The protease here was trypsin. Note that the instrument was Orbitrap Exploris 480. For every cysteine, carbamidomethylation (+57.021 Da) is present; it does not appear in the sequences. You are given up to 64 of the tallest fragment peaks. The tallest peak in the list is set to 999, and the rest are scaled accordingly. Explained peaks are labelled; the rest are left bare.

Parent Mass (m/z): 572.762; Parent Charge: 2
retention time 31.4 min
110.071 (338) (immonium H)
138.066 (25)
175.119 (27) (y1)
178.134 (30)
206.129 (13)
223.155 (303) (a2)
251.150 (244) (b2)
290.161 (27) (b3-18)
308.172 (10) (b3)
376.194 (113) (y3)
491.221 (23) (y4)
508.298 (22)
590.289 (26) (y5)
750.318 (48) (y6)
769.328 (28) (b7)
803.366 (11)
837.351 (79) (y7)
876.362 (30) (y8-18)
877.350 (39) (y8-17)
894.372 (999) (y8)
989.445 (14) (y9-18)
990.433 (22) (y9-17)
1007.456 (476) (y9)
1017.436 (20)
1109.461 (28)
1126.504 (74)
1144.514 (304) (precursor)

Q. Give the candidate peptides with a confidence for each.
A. HLGSCVDNSR
Chance of being right: 99%

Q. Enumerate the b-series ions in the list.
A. b2, b3 and b7.

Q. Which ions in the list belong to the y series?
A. y1, y3, y4, y5, y6, y7, y8 and y9.

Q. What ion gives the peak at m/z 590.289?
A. Assignment for m/z 590.289: y5, i.e. the last 5 residues (VDNSR), charge 1+.

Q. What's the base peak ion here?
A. At m/z 894.372: y8, corresponding to the last 8 residues (GSCVDNSR), charge 1+.